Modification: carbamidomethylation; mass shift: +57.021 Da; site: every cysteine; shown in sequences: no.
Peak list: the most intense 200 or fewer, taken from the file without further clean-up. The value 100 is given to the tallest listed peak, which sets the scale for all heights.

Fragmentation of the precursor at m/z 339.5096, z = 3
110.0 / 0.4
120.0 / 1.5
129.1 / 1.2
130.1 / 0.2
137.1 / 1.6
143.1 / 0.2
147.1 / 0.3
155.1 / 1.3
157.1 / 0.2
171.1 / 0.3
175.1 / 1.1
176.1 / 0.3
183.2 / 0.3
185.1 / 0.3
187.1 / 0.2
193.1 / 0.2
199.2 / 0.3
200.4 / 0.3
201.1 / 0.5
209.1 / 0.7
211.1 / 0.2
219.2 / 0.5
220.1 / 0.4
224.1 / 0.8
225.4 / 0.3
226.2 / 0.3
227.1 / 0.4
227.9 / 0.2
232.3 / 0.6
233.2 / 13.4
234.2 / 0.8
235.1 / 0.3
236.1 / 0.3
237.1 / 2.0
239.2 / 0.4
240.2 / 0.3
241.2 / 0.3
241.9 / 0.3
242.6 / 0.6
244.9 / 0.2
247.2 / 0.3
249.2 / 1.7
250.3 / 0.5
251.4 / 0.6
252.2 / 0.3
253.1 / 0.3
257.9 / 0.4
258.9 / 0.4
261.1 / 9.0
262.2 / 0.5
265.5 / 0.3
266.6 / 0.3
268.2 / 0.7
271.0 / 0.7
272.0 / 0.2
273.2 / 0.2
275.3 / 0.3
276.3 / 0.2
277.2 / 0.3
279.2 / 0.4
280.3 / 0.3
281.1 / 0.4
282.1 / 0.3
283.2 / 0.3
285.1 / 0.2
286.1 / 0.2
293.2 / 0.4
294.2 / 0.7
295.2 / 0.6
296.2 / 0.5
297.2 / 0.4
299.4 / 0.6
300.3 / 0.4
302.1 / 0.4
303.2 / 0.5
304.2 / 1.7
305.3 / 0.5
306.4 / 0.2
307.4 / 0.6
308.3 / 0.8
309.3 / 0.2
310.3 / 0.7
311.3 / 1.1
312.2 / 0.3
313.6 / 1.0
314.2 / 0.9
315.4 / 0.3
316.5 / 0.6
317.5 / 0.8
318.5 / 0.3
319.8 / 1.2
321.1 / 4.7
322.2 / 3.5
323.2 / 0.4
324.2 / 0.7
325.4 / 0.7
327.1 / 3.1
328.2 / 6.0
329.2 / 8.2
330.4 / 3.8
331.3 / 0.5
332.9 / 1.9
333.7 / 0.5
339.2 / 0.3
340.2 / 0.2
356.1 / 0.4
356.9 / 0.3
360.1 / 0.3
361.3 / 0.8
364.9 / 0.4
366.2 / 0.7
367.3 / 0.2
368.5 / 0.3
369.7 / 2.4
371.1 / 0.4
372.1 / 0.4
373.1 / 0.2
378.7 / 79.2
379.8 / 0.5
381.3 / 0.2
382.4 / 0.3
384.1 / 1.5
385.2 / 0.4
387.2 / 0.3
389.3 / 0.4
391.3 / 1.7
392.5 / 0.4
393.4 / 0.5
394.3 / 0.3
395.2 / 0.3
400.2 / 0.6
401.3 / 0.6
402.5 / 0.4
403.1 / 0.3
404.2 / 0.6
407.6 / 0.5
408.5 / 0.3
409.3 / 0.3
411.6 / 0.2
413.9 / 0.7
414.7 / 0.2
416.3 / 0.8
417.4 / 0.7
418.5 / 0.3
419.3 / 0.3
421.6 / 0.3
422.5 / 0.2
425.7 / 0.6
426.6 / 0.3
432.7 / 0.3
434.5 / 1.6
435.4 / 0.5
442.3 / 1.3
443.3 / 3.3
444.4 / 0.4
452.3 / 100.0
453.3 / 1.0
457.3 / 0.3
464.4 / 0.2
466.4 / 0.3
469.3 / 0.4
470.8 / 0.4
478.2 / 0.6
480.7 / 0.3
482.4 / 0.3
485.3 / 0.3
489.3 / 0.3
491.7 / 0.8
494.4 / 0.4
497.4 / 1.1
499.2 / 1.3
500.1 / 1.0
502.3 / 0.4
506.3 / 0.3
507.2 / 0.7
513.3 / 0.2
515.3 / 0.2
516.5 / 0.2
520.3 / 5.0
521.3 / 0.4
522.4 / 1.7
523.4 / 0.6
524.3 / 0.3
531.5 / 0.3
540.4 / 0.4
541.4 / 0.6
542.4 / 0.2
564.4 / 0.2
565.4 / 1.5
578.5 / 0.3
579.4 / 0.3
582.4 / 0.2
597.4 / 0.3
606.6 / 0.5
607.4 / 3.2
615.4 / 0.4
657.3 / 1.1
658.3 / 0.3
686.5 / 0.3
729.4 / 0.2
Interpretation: IFVHESER
Confidence: 99%
Alternative assignments: none found
PTMs: none | Formula: C45H69N13O14 | Monoisotopic mass: 1015.5087 Da | Error: -1.7 ppm | Cleavages seen: 4 of 7 | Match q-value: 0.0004 | Species: Staphylococcus aureus | Residues the ladder does not order: E5-R8
Fragment assignments:
y(4) 520.3
y(5)^2+ 329.2
y(6)^2+ 378.7
y(7)^2+ 452.3
b(2) 261.1
y(6)-18^2+ 369.7
y(7)-18^2+ 443.3
a(2) 233.2
y(4) isotope 521.3

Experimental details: The material is from Staphylococcus aureus subsp. aureus str. Newman. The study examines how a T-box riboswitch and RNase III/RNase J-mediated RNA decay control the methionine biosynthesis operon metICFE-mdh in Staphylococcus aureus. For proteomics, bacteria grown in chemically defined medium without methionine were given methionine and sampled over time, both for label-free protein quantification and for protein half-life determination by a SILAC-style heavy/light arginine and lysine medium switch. The digesting enzyme was trypsin. The spectra were recorded with CID fragmentation. Fragment tolerance: 0.5 m/z.